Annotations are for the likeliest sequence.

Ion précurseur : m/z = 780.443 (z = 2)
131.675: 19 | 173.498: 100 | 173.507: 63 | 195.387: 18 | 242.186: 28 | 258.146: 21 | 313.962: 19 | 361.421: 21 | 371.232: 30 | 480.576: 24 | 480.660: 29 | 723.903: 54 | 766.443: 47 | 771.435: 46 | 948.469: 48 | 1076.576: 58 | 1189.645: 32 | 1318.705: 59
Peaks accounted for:
242.186: b2
258.146: int(KE)
371.232: b3
723.903: y12²⁺
771.435: precursor-H2O²⁺
1076.576: y9
1189.645: y10
1318.705: y11
Assignment: LKEIAFPRTDELK, probability 90%
Mods: none; Elemental formula: C71H118N18O21; Theoretical neutral mass: 1558.8719 Da; Share of listed intensity explained: 46%; Bonds covered: 4 of 12; Neutral mass: 1558.871 Da; Residues the ladder does not order: A5-K13

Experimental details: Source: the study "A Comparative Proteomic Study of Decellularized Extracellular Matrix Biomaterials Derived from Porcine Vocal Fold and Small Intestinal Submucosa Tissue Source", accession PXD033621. In terms of species, the sample is from Sus scrofa. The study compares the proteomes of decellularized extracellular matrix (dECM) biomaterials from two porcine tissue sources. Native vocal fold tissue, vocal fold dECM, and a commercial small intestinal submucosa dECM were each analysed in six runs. Protease used: trypsin. For these measurements the instrument was Orbitrap Fusion.